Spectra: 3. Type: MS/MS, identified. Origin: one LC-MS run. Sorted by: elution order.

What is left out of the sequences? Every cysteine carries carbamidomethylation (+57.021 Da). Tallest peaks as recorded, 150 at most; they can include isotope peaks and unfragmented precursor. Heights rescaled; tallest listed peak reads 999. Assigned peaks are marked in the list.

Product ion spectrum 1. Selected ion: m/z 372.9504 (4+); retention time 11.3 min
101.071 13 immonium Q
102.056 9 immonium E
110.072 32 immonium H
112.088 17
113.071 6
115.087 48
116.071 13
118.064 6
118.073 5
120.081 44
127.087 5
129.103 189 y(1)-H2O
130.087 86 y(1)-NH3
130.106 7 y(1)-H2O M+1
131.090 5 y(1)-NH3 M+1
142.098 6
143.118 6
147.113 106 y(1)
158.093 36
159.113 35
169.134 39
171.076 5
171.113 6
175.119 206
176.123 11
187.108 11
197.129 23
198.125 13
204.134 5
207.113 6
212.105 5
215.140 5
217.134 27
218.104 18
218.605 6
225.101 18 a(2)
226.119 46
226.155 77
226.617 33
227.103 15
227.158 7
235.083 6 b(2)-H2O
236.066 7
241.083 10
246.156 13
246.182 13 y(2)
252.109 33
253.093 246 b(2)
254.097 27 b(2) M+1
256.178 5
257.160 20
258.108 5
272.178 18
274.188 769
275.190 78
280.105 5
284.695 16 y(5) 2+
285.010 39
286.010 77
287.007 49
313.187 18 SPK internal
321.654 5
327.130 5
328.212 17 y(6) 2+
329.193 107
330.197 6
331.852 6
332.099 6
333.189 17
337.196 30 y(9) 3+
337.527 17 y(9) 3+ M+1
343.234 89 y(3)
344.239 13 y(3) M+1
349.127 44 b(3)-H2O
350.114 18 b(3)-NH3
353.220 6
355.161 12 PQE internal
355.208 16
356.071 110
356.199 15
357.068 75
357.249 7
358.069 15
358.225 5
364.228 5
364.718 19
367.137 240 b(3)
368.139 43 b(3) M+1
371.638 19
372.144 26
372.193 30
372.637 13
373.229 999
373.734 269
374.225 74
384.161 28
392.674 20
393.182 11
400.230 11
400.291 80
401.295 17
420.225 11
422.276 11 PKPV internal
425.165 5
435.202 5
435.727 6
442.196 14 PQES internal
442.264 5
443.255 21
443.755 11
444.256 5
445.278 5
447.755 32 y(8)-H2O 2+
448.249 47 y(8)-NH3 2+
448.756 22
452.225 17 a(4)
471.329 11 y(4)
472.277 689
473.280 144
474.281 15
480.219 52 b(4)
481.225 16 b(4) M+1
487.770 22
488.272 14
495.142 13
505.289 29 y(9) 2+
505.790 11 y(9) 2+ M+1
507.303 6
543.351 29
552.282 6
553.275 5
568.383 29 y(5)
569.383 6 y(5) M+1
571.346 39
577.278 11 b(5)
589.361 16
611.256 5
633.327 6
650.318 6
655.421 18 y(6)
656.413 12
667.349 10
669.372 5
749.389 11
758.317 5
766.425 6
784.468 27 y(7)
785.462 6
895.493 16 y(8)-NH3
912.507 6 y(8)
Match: DHNIPQESPKPVK
Chance of being right: 99%
Chemical formula: C65H105N19O21 | Calculated monoisotopic mass: 1487.7732 Da | Cleavages seen: 11 of 12

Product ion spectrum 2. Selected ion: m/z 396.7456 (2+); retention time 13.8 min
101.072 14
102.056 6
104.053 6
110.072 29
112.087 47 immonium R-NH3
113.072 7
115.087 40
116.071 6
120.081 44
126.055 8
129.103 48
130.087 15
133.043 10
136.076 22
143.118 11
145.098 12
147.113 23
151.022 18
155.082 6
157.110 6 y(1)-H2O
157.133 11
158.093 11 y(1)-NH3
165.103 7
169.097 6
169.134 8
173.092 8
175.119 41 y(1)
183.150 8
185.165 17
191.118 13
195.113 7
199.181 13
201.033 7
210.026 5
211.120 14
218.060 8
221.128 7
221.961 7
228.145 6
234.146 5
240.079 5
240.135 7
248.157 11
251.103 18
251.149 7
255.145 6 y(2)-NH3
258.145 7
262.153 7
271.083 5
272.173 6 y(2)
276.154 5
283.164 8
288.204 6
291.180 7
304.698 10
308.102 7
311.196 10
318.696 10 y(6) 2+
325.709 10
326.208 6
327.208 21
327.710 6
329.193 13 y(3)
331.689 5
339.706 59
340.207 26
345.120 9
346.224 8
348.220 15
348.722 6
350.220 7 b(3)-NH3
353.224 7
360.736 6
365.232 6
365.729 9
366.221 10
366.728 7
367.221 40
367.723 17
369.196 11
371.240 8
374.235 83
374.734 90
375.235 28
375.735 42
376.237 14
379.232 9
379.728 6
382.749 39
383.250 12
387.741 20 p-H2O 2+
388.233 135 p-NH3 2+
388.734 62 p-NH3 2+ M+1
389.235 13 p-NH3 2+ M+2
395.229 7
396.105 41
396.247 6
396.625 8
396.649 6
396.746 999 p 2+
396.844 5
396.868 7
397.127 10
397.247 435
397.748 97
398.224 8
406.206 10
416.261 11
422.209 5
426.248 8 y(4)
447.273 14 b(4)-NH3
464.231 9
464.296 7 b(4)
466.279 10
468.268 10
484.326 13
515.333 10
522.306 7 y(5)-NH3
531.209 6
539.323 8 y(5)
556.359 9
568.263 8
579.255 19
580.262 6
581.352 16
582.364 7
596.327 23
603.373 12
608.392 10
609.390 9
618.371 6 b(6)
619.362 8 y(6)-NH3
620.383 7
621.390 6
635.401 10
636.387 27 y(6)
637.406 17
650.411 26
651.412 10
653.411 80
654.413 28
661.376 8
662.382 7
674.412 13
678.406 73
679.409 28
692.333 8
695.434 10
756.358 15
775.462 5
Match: RPLPGPR
Chance of being right: 95%
Chemical formula: C35H61N13O8 | Calculated monoisotopic mass: 791.4766 Da | Cleavages seen: 6 of 6

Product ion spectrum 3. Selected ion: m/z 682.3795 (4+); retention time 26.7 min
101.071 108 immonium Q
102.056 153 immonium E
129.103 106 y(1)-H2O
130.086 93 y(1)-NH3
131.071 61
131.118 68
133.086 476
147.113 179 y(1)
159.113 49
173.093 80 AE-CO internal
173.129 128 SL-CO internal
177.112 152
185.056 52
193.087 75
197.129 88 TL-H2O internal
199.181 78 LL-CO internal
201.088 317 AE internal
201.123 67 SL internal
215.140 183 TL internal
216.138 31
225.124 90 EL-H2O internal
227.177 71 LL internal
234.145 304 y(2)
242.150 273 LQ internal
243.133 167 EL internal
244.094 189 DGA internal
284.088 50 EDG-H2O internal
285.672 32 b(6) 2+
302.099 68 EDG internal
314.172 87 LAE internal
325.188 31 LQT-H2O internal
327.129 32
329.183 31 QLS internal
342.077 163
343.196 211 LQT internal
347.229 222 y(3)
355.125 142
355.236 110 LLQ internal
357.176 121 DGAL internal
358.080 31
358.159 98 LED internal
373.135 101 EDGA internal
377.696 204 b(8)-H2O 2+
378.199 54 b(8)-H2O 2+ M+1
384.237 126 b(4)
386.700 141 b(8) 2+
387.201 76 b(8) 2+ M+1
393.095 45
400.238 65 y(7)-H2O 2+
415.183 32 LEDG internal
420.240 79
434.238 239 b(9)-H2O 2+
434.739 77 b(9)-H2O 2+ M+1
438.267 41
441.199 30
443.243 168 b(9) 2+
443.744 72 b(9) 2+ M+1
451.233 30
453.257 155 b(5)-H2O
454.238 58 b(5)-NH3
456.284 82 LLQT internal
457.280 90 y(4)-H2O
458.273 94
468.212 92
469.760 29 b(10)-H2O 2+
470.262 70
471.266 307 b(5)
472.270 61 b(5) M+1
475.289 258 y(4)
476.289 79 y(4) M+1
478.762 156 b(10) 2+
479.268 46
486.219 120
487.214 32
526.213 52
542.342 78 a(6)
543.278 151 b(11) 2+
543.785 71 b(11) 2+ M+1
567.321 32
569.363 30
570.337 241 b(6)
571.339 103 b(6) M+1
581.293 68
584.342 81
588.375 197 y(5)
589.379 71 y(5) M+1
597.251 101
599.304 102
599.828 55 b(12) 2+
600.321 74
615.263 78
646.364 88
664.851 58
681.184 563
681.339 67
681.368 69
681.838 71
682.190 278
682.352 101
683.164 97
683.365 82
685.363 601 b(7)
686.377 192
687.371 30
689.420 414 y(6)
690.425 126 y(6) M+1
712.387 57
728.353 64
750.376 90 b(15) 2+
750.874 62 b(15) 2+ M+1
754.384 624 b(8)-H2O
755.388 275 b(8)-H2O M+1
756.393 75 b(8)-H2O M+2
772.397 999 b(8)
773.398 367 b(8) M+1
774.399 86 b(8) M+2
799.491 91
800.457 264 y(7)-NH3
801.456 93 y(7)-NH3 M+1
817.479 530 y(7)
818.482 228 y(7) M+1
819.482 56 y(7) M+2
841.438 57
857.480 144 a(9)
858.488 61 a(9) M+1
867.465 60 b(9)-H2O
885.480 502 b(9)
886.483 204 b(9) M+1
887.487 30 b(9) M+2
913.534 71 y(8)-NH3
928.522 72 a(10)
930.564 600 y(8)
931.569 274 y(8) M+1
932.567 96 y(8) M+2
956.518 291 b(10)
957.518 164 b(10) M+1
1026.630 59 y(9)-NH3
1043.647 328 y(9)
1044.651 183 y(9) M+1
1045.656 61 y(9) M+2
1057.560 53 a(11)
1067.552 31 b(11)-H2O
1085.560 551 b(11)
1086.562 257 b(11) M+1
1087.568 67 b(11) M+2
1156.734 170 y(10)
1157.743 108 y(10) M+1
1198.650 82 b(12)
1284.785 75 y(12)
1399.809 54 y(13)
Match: RGAVSVDSLAELEDGALLLQTLQLSK
Chance of being right: 99%
Chemical formula: C118H204N32O41 | Calculated monoisotopic mass: 2725.4862 Da | Cleavages seen: 22 of 25

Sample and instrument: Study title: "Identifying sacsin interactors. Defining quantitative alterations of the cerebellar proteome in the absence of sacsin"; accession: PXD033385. The study covers Homo sapiens and Mus musculus. The study asks what sacsin, the protein lost in the neurodegenerative ataxia ARSACS, does in neurons. Endogenous sacsin was immunoprecipitated from SH-SY5Y cells differentiated into neurons, with SACS knockout cells as the negative control, to find its interactors. Label-free proteomics compared cerebella of 5-month-old Sacs knockout and wild-type mice (3 each, each injected twice). Sample conditions: strain: SH-SY5Y; material: SH-SY5Y cells differentiated into neurons; genotype: wild type; treatment: anti-sacsin immunoprecipitation; extract: sacsin immunoprecipitation eluate; method: Q Exactive HF. The protein sample was treated with trypsin for digestion. Fragmentation = HCD.